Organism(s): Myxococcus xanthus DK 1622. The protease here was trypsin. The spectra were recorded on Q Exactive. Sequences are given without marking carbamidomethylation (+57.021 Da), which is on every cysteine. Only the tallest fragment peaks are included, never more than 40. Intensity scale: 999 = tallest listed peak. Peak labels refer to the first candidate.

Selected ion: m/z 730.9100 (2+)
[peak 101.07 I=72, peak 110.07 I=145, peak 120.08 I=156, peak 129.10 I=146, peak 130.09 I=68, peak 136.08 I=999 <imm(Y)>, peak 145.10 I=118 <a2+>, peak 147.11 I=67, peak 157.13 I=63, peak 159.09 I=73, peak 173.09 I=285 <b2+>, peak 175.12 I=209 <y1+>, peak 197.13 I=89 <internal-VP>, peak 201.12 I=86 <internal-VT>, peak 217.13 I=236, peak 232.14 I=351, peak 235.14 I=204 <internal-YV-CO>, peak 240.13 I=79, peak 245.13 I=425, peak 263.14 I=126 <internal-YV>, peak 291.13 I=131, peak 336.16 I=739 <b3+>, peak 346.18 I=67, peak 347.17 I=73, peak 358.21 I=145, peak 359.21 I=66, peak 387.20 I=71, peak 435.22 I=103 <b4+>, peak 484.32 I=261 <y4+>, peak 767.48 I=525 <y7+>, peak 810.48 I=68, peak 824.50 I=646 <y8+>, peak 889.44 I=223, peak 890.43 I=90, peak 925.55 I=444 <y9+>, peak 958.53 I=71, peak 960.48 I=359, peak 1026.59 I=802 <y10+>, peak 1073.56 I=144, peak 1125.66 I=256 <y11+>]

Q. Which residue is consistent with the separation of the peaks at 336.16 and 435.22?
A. The gap comes to 99.06. The residue that fits is valine (V), residue mass 99.07.

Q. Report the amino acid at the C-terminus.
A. It is arginine (R).

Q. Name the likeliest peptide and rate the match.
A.
#1 TAYVTTGPSVPVLR [confident, 99%]
Further peaks fit a co-eluting peptide: AAPFIAGTAALEDGR (2+), giving y2+ 232.14, b3+ 240.13, y3+ 347.17, b4+ 387.20, y9+ 889.44, y10+ 960.48, y11+ 1073.56